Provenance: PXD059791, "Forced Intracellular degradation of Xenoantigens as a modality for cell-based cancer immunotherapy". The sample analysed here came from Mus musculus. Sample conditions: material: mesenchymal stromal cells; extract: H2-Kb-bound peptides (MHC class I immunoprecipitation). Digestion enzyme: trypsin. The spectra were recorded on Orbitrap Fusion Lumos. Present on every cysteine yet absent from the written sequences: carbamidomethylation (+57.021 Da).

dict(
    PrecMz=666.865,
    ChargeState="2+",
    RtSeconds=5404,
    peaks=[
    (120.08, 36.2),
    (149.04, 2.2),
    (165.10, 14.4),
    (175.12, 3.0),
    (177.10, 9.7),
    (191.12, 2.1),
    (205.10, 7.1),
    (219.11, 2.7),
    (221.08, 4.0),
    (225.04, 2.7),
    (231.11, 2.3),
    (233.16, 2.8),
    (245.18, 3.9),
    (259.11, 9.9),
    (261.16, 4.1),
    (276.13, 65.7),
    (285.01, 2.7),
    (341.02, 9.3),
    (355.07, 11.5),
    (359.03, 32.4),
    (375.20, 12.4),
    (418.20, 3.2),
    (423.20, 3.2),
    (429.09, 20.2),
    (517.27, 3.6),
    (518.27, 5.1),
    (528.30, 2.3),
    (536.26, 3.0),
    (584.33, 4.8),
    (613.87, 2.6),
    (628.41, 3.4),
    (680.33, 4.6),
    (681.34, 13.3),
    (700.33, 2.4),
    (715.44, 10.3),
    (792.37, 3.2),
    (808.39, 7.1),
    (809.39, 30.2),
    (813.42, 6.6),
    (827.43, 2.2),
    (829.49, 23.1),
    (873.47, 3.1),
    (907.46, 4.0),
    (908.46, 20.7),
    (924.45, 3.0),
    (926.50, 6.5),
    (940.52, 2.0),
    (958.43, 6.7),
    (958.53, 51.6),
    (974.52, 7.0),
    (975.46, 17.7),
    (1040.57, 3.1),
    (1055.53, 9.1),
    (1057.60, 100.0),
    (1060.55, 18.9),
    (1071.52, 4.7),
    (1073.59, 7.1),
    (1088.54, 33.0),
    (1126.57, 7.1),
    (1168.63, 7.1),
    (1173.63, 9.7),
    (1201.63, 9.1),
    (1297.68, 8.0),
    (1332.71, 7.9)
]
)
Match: FQVENSNRLLL (prob. 99%)
Backbone bonds with an ion: 8 of 10
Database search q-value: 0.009
Precursor neutral mass: 1331.715 Da
Cleavage: one end was not made by the enzyme
Ion assignments:
120.08: F immonium
245.18: y(2)
259.11: b(2)-NH3
276.13: b(2)
375.20: b(3)
536.26: b(9)-NH3 2+
584.33: y(10)-H2O 2+
628.41: y(5)
715.44: y(6)
829.49: y(7)
940.52: y(8)-H2O
958.43: b(8)-NH3
958.53: y(8)
975.46: b(8)
1040.57: y(9)-NH3
1057.60: y(9)
1060.55: a(9)
1071.52: b(9)-NH3
1088.54: b(9)
1168.63: y(10)-NH3
1173.63: a(10)
1201.63: b(10)